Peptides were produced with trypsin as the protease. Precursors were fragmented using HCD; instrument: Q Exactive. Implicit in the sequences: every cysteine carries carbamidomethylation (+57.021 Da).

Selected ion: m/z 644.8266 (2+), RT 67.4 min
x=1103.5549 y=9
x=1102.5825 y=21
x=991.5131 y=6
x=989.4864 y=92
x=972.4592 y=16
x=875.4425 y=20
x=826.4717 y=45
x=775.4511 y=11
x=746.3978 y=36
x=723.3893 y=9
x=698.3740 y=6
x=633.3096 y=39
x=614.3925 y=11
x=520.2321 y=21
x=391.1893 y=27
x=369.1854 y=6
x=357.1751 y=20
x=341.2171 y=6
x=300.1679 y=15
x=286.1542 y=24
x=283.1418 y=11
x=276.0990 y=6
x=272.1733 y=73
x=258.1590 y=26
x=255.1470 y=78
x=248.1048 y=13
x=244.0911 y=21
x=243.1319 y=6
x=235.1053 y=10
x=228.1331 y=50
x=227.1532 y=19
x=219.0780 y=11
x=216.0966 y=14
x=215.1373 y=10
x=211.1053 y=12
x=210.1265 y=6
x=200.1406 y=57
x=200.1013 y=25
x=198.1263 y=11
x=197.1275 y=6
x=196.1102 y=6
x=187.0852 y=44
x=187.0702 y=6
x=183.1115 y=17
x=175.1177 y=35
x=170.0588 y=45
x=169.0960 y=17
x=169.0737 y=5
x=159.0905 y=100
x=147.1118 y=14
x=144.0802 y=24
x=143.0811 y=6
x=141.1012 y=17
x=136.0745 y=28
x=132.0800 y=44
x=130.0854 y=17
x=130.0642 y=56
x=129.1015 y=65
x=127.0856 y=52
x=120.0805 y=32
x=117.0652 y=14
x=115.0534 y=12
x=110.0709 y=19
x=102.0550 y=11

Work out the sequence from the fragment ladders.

Since the precursor at m/z 644.8266 has charge 2+, its neutral mass is 1287.639 Da.

y-ion ladder, read starting at the C-terminus, from H2O plus a proton (19.018):
y1 175.1177: +156.0999 = R
y3 391.1893: +216.0716 = a gap (could be D + T, or E + S, in either order)
y4 520.2321: +129.0428 = E
y5 633.3096: +113.0775 = L/I
y6 746.3978: +113.0882 = L/I
y7 875.4425: +129.0447 = E
y8 989.4864: +114.0439 = N
y9 1102.5825: +113.0961 = L/I
Step from the last y ion to MH+: 186.06 = W

Combined: WLNELLE<216.0716>R. These steps give only the mass of each gap. Any L could be I.

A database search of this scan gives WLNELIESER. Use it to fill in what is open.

216.0716 = SE (calculated 216.075)
The whole peptide comes to 1287.646 Da, against 1287.639 measured.

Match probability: 99%
Fragment annotation: {"Imm-W": 159.09, "y8": 989.49, "a2": 272.17, "y5": 633.31, "y6": 746.40, "y1": 175.12, "y3": 391.19, "y2-H2O": 286.15, "y4": 520.23, "y9": 1102.58, "internal-LNE": 357.18, "y7": 875.44, "y8-NH3": 972.46, "b2": 300.17, "Imm-E": 102.06}